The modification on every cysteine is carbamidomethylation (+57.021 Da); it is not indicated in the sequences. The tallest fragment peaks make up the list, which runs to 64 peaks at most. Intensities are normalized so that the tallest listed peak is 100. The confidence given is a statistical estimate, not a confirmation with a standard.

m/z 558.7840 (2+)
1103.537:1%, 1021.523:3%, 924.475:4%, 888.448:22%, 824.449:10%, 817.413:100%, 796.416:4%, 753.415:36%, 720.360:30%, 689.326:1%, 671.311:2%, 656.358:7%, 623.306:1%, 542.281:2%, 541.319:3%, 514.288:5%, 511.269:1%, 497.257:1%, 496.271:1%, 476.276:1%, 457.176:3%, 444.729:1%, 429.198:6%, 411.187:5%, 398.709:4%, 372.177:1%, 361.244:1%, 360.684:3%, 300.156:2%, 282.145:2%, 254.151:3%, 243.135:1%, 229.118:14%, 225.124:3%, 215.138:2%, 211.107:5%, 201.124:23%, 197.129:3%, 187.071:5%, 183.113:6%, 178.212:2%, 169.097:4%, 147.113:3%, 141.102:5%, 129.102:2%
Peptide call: EVAPPM[+15.9949]DLTK
Assignment confidence: very high
Molecular formula: C48H81N11O17S
Calculated mass: 1115.5533 Da
Intensity explained: 82%
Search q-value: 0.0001
Protein match: NADH dehydrogenase [ubiquinone] 1 alpha subcomplex subunit 7 (LOC113502797, A0A7E5WHX8)
Position in protein: 68-77
Precursor neutral mass: 1115.553 Da
Order not fixed by the main ion series: E1-V2, L8-T9
Annotation: 147.113 y1 +K, 361.244 y3 +LT, 476.276 y4 +D, 623.306 y5 +M[+15.9949], 720.360 y6 +P, 360.684 y6++, 817.413 y7 +P, 888.448 y8 +A, 444.729 y8++, 229.118 b2 +EV, 300.156 b3 +A, 129.102 y1-H2O, 656.358 y6-CH4SO, 753.415 y7-CH4SO, 824.449 y8-CH4SO, 211.107 b2-H2O, 282.145 b3-H2O, 201.124 a2, 141.102 AP-CO internal, 169.097 AP internal, 197.129 LT-H2O internal, 215.138 LT internal, 457.176 PPM[+15.9949]D internal, 671.311 PPM[+15.9949]DLT internal

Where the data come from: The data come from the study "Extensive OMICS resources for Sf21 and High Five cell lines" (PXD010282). The study covers Spodoptera frugiperda and Trichoplusia ni. Recorded for this sample: strain: High Five; material: cells; extract: tryptic peptides, high pH reversed-phase prefractionated; method: MaxQuant Andromeda peak list, HCD FTMS. Proteolytic enzyme: trypsin. Fragment peaks have been charge-reduced to 1+ wherever their charge could be determined.